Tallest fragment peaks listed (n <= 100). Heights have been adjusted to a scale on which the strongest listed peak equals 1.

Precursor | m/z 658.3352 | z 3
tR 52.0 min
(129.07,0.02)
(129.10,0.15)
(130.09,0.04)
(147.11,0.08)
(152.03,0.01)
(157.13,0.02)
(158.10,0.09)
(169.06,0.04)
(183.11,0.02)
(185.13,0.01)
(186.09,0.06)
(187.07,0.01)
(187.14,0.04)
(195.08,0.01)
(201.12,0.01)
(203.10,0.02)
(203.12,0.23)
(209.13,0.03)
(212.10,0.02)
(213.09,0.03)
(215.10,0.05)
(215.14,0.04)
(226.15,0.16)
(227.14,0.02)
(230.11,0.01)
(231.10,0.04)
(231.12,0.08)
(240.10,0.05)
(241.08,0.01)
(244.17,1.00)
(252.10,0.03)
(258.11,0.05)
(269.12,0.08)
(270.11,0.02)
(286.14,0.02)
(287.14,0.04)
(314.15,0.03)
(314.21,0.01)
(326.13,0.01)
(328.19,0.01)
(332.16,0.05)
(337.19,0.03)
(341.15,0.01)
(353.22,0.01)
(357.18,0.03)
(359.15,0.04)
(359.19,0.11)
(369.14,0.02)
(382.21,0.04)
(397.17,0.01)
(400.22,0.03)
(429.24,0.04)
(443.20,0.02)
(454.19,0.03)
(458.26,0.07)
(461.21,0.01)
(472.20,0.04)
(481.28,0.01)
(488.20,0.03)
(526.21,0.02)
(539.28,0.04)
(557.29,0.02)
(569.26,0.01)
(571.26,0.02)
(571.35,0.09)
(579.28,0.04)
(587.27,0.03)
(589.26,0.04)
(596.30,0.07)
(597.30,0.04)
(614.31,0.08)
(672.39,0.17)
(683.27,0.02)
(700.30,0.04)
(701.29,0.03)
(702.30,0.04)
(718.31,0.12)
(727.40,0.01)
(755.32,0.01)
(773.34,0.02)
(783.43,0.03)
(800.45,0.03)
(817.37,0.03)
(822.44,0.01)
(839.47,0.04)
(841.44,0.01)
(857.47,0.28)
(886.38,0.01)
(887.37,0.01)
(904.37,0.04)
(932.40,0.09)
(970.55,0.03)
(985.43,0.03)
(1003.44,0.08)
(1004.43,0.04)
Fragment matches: y1-H2O 129.10; y1-NH3 130.09; y1 147.11; int AI-CO 157.13; int VT-H2O 183.11; int AI 185.13; int GQ 186.09; int DA 187.07; int TL-CO 187.14; int VT 201.12; int TE-CO 203.10; a2 203.12; int QT-H2O 212.10; int DP 213.09; int VD 215.10; int TL 215.14; y2-H2O 226.15; y2-NH3 227.14; int QT 230.11; int TE 231.10; b2 231.12; int EQ-H2O 240.10; y2 244.17; int EQ 258.11; int GQT-H2O 269.12; int VDA 286.14; int GQT 287.14; b3-H2O 314.15; y6-NH3^2 328.19; b3 332.16; int TEQ-H2O 341.15; int QEV 357.18; int TEQ 359.15; y3 359.19; int IGQT 400.22; y8^2 429.24; b4-H2O 443.20; y4 458.26; b4 461.21; int QEVD 472.20; int TEQE 488.20; b5-H2O 571.26; y5 571.35; b5 589.26; y6 672.39; b6-H2O 700.30; b6 718.31; y7-NH3 783.43; y7 800.45; b7 817.37; y8-H2O 839.47; y8 857.47; b8 932.40; y9 970.55; b9-H2O 985.43; b9 1003.44
Peptide candidates:
#1 MVTEQEVDAIGQTLVDPK (confidence 99%)
Mass error: +0.7 ppm; Share of listed intensity explained: 79%; Protein: Deoxyhypusine hydroxylase (DOHH, Q9BU89); Organism: Homo sapiens; Neutral mass: 1971.984 Da; Order not fixed by the main ion series: M1-V2

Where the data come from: Taxonomy: Homo sapiens. Protease for the digest: trypsin. The spectra were recorded with HCD fragmentation.